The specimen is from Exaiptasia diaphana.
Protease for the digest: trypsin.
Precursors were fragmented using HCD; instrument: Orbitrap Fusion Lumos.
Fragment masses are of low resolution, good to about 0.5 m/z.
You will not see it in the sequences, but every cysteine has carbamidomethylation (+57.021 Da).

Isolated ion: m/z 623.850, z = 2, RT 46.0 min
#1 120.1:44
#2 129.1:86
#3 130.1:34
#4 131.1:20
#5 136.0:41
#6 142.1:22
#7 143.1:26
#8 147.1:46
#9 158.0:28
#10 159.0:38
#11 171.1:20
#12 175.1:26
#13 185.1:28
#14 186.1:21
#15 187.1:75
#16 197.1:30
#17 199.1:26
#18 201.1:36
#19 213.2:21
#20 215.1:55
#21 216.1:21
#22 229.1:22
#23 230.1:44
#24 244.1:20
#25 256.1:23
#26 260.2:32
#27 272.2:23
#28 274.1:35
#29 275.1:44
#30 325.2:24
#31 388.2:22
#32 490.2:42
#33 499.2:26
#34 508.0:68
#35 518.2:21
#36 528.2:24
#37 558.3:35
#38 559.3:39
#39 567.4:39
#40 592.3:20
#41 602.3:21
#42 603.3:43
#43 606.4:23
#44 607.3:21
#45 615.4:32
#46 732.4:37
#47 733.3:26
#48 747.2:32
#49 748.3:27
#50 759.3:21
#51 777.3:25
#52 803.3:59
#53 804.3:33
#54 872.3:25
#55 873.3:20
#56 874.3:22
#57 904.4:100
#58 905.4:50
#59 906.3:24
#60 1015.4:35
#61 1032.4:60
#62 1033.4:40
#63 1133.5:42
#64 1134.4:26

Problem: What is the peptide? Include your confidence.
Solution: ITQTAELTELK
Confidence: 0.99

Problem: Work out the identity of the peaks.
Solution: 129.1 [y1-H2O]; 147.1 [y1]; 187.1 [a2]; 197.1 [b2-H2O]; 215.1 [b2]; 260.2 [y2]; 325.2 [b3-H2O]; 490.2 [y4]; 567.4 [y10^2]; 603.3 [y5]; 732.4 [y6]; 803.3 [y7]; 804.3 [y7 13C]; 904.4 [y8]; 905.4 [y8 13C]; 1032.4 [y9]; 1033.4 [y9 13C]; 1133.5 [y10]; 1134.4 [y10 13C]

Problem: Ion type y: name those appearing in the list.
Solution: y1, y2, y4, y5, y6, y7, y8, y9 and y10.

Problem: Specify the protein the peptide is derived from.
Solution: peptidylprolyl isomerase (A0A913YCR6), residues 794 to 804.

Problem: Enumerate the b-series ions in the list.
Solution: b2.

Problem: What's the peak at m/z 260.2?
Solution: The ion observed at m/z 260.2 is y2. It represents the last 2 residues (LK), charge 1+.